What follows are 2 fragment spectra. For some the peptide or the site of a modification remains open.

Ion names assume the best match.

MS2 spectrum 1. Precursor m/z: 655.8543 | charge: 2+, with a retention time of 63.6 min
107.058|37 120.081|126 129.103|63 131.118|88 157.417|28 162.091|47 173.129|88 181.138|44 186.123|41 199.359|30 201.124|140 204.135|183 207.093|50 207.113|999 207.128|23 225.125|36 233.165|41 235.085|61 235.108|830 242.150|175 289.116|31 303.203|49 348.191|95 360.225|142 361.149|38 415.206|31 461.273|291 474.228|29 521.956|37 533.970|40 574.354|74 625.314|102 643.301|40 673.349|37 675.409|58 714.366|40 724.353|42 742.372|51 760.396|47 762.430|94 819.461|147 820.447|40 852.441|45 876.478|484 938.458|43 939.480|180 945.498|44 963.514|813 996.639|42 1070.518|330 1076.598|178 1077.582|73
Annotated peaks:
207.113	a2+
235.108	b2+
963.514	y11+
876.478	y10+
461.273	y5+
204.135	y2+
1076.598	y12+
819.461	y9+
360.225	y4+
201.124	int. IS
120.081	immonium F
348.191	b3+
762.430	y8+
173.129	int. IS-CO
574.354	y6+
129.103	y1-H2O+
675.409	y7+
303.203	y3+
945.498	y11-H2O+
186.123	y2-H2O+
289.116	int. SGGS
Potential peptides: {"SFISGGSTITGVGK": 0.99}
Share of listed intensity explained: 72%
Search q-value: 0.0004
Species: Homo sapiens

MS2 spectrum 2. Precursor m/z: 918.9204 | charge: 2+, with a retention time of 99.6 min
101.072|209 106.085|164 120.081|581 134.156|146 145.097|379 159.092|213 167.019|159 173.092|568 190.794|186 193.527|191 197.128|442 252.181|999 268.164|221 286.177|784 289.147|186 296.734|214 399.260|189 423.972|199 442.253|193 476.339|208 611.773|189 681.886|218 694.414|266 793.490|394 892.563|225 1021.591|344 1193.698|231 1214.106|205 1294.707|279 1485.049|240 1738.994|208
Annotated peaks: -
Potential peptides: unidentified

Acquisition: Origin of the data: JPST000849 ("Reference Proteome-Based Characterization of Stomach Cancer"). The analysed material came from Homo sapiens. Quantitative proteomic characterization of stomach (gastric) cancer cell lines using a SILAC-labelled reference proteome as an internal standard. Several gastric cancer cell lines (SNU-1, SNU-5, SNU-16, MKN-45, MKN-74) were analysed with replicates and peptide fractionation. The sample: strain: MKN-45; material: cells; health: stomach cancer; fraction: fraction 7. Protease used: trypsin. The instrument in this experiment was Q Exactive; ions were fragmented by HCD.